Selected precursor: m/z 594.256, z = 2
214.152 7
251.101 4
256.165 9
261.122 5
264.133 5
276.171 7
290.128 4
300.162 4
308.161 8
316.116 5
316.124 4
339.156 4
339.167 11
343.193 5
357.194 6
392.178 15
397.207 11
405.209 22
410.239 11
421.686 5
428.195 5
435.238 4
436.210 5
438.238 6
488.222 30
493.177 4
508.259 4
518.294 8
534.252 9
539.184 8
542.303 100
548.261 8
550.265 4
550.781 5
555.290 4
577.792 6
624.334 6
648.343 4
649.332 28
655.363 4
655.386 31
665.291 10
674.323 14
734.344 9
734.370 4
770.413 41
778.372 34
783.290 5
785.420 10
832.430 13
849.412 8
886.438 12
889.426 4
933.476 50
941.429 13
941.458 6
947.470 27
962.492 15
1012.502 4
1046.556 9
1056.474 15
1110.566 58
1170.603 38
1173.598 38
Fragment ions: 276.171 -> y2, 405.209 -> y3, 518.294 -> y4, 539.184 -> b4, 649.332 -> y5, 778.372 -> y6, 783.290 -> b6, 941.429 -> y7, 1056.474 -> y8
Best hit: MDYEMLETR
Estimated probability: 0.99
Other possibilities: none found
Modifications: none
Chemical formula: C49H78N12O18S2
Calculated monoisotopic mass: 1186.4998 Da
Intensity explained: 16%
Cleavages seen: 7 of 8

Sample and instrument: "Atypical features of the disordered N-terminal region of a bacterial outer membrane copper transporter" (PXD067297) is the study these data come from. Organism(s): Caulobacter vibrioides NA1000. Sample details: strain: NA1000; medium: PYE. The protease here was trypsin. Run on timsTOF Pro.